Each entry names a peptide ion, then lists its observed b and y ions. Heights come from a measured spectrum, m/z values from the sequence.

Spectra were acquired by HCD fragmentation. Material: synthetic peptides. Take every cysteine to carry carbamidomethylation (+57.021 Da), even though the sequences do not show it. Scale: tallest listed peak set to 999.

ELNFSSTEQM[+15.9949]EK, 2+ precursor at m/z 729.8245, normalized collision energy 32
147.113	86	y1
243.134	372	b2
276.155	71	y2
357.177	446	b3
423.191	296	y3
478.205	20	y8^2+
504.245	64	b4
551.249	203	y4
551.740	18	y9^2+
591.277	26	b5
680.292	237	y5
781.340	307	y6
868.372	606	y7
955.404	999	y8
1036.458	4	b9
1102.472	303	y9
1216.515	189	y10

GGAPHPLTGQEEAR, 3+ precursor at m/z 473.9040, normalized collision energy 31
115.050	209	b2
175.119	236	y1
186.087	308	b3
246.156	447	y2
283.140	59	b4
366.195	77	b8^2+
375.199	536	y3
420.199	195	b5
452.230	45	y8^2+
458.735	46	b10^2+
500.757	174	y9^2+
504.241	999	y4
569.286	206	y10^2+
617.812	268	y11^2+
630.336	231	b7
632.300	234	y5
653.331	118	y12^2+
681.842	57	y13^2+
689.321	370	y6
731.383	242	b8
788.405	149	b9
790.369	263	y7
903.453	68	y8
916.464	101	b10
1000.506	772	y9

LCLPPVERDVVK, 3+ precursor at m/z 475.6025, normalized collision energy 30
147.113	61	y1
246.181	20	y2
274.122	264	b2
345.250	25	y3
387.206	23	b3
422.748	5	y7^2+
471.274	143	y8^2+
519.801	999	y9^2+
576.343	232	y10^2+
616.378	12	y5
656.358	107	y11^2+
745.420	14	y6
844.489	21	y7
941.541	256	y8
1038.594	109	y9

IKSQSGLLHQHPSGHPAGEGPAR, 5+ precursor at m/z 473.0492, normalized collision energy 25
172.108	53	y3^2+
175.119	37	y1
200.619	32	y4^2+
246.156	21	y2
301.169	9	b6^2+
343.209	72	y3
377.696	799	y8^2+
378.188	999	y12^3+
400.230	220	y4
410.563	51	b11^3+
423.874	12	y13^3+
466.560	55	y14^3+
471.925	15	b13^3+
474.736	22	y10^2+
482.782	39	b9^2+
512.247	353	y15^3+
518.252	91	y11^2+
529.273	65	y5
536.618	619	b15^3+
546.812	112	b10^2+
549.941	202	y16^3+
566.778	183	y12^2+
586.294	587	y6
587.636	32	y17^3+
592.648	32	b17^3+
601.330	299	b6
606.643	38	y18^3+
611.655	24	b18^3+
615.341	339	b11^2+
635.308	40	y13^2+
635.654	19	y19^3+
654.670	21	b19^3+
657.331	119	y7
673.677	30	b20^3+
707.383	17	b13^2+
714.414	108	b7
735.894	62	b14^2+
754.384	68	y8
827.499	27	b8

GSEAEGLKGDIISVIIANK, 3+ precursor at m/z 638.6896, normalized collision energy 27
145.061	22	b2
147.113	56	y1
261.156	100	y2
274.103	38	b3
332.193	192	y3
445.277	336	y4
529.262	61	b11^2+
558.361	519	y5
585.804	39	b12^2+
629.320	148	b13^2+
657.429	255	y6
678.854	42	b14^2+
720.943	259	y14^2+
744.461	999	y7
785.464	372	y15^2+
820.983	349	y16^2+
857.545	159	y8
885.504	186	y17^2+
944.432	221	b10
1057.516	673	b11
1170.600	191	b12

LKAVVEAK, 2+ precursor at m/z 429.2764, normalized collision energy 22
147.113	60	y1
218.150	148	y2
242.186	260	b2
313.223	22	b3
372.734	198	y7^2+
446.261	52	y4
545.329	86	y5
616.366	999	y6
640.403	110	b6
744.461	56	y7

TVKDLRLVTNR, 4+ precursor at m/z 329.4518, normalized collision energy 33
175.119	999	y1
201.123	109	b2
289.162	159	y2
291.187	54	y7^3+
357.219	150	b6^2+
379.735	84	y6^2+
390.210	184	y3
436.277	198	y7^2+
557.838	70	y9^2+